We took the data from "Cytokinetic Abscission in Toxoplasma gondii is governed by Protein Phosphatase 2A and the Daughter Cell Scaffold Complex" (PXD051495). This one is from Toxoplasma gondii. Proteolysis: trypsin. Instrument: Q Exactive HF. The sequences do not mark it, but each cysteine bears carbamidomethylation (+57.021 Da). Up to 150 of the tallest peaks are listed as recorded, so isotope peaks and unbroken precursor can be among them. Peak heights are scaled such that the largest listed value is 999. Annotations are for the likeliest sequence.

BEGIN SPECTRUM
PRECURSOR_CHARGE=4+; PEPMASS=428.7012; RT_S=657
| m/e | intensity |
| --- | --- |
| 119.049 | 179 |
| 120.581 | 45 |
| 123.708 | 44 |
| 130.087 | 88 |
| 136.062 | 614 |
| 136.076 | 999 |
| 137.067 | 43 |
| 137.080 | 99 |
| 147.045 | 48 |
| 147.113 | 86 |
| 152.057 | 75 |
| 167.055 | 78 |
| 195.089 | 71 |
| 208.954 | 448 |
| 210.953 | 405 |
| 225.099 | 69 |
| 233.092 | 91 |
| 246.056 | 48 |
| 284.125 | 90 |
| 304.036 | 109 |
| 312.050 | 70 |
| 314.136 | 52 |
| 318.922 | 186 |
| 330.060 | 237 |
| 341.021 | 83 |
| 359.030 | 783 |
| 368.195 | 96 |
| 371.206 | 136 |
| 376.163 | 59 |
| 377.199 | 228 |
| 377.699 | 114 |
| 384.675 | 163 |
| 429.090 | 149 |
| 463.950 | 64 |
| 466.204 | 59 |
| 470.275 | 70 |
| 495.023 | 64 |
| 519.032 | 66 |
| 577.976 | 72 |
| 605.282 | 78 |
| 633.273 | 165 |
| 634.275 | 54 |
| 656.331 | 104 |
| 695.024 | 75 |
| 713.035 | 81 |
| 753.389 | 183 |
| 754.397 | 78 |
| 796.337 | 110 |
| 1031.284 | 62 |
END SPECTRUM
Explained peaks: 147.113 is y1 +K | 371.206 is y3 +SH | 470.275 is y4 +V | 656.331 is y6 +GE | 753.389 is y7 +P | 377.199 is y7++ | 796.337 is b7 | 130.087 is y1-NH3 | 368.195 is y7-H2O++ | 284.125 is internal PGE | 136.076 is imm. Y | 137.080 is imm. Y M+1 | 377.699 is y7++ M+1 | 754.397 is y7 M+1
Ranking:
* YDSVHGHYPGEVSHK - 0.90
Elemental formula: C76H106N22O24
Theoretical neutral mass: 1710.7750 Da
Precursor mass error: +0.4 ppm
Explained intensity: 33%
Backbone bonds with an ion: 6 of 14
Protein match: Glyceraldehyde-3-phosphate dehydrogenase (GAPDH1, A0A125YJ40)
Position in protein: 197-211
Protein's organism: Toxoplasma gondii
Order not shown by the fragments: Y1-H7, G10-E11, S13-H14